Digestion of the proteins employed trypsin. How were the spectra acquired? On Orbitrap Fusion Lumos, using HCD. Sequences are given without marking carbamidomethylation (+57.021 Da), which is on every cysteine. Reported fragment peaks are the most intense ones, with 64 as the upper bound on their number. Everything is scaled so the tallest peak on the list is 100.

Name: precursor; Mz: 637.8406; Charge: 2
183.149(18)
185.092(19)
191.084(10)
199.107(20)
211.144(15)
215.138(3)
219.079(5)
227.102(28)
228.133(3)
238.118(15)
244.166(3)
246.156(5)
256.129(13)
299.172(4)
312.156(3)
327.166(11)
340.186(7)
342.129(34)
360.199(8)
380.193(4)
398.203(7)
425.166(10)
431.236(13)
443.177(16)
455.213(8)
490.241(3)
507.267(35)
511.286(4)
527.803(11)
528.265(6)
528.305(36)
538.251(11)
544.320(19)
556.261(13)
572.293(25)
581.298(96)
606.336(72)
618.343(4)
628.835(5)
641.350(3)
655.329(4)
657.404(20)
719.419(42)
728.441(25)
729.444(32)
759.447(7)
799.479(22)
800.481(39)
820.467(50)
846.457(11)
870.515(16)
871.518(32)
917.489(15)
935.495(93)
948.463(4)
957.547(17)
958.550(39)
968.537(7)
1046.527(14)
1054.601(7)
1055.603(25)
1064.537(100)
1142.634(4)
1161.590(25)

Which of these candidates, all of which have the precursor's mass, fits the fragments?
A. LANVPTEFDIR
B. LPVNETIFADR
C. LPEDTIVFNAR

Result: C, LPEDTIVFNAR. Ion matches (b and y): 3 for A, 4 for B and 14 for C.

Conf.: 0.99
Peak identities: {"y(9)": 1064.54, "y(10)(2+)": 581.30, "y(8)": 935.50, "y(5)": 606.34, "y(7)": 820.47, "y(6)": 719.42, "y(4)": 507.27, "PED internal": 342.13, "PE internal": 227.10, "y(10)-H2O(2+)": 572.29, "y(10)": 1161.59, "PE-CO internal": 199.11, "a(2)": 183.15, "PEDT internal": 443.18, "y(8)-H2O": 917.49, "b(2)": 211.14, "y(9)-H2O": 1046.53, "b(5)": 556.26, "b(5)-H2O": 538.25, "b(4)": 455.21, "y(3)": 360.20, "b(3)": 340.19, "a(5)": 528.27, "y(2)": 246.16, "parent-H2O(2+)": 628.84, "PEDTIV internal": 655.33, "y(4)-NH3": 490.24, "TI internal": 215.14}